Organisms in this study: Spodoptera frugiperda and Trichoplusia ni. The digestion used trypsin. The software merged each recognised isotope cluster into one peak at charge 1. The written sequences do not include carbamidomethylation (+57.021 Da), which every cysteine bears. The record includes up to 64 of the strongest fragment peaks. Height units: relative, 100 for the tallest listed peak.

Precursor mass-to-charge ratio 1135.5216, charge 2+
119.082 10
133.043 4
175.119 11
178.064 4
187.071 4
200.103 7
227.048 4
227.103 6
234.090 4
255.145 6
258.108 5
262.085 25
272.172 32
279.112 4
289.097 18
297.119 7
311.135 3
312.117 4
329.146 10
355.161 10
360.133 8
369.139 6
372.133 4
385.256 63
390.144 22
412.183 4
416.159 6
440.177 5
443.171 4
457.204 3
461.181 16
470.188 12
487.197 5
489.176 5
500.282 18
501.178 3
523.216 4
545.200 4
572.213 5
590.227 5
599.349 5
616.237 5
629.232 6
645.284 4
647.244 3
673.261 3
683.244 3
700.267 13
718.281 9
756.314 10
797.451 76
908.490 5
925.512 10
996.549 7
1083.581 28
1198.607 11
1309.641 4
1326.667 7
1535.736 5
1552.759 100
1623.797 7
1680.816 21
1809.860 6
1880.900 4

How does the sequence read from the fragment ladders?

Precursor (2+) at m/z 1135.5216: neutral mass 2269.029 Da.

Starting from water plus a proton (19.018), the y series reads from the C-terminus:
y1 175.119: +156.101 = R
y2 272.172: +97.053 = P
y3 385.256: +113.084 = L/I
y4 500.282: +115.026 = D
y5 599.349: +99.067 = V
y7 797.451: +198.102 = a gap that may be P + T (this step gives no order)
y8 925.512: +128.061 = Q
y9 996.549: +71.037 = A
y10 1083.581: +87.032 = S
y11 1198.607: +115.026 = D
y12 1326.667: +128.060 = Q
y14 1552.759: +226.092 = a gap that may be E + P (this step gives no order)
y15 1623.797: +71.038 = A
y16 1680.816: +57.019 = G
y17 1809.860: +129.044 = E
y18 1880.900: +71.040 = A
Step from the last y ion to MH+: 389.14 = a gap (residues unknown)

b-ion ladder, read starting at the N-terminus, from a single proton (1.007):
b2 262.085: +261.078 = a gap that may be C(+57.02) + T, or M(+15.99) + N (this step gives no order)
b3 390.144: +128.059 = Q
b4 461.181: +71.037 = A
b5 590.227: +129.046 = E
b6 647.244: +57.017 = G
b7 718.281: +71.037 = A

These steps get as far as {261.078}QAEGA{226.092}QDSAQ{198.102}VDLPR, leaving the gaps open. I and L are not distinguished.

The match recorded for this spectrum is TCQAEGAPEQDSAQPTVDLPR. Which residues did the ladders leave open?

Gap 261.078 -> TC[Carbamidomethyl] (261.078)
Gap 226.092 -> PE (226.095)
Gap 198.102 -> PT (198.100)
Whole peptide: calculated 2269.028 Da, measured 2269.029.

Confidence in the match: 99%
Annotation: 175.119 [y1], 272.172 [y2], 385.256 [y3], 500.282 [y4], 599.349 [y5], 797.451 [y7], 925.512 [y8], 996.549 [y9], 1083.581 [y10], 1198.607 [y11], 1326.667 [y12], 1552.759 [y14], 1623.797 [y15], 1680.816 [y16], 1809.860 [y17], 1880.900 [y18], 262.085 [b2], 390.144 [b3], 461.181 [b4], 590.227 [b5], 647.244 [b6], 718.281 [b7], 255.145 [y2-NH3], 908.490 [y8-NH3], 1309.641 [y12-NH3], 1535.736 [y14-NH3], 372.133 [b3-H2O], 443.171 [b4-H2O], 572.213 [b5-H2O], 629.232 [b6-H2O], 700.267 [b7-H2O], 234.090 [a2], 187.071 [int(EG)], 200.103 [int(QA)], 227.103 [int(PE)], 258.108 [int(EQ)], 289.097 [int(CQ)], 311.135 [int(QAE-H2O)], 329.146 [int(QAE)], 355.161 [int(PEQ)], 360.133 [int(CQA)], 470.188 [int(PEQD)], 489.176 [int(CQAE)], 133.043 [imm(C(cam))]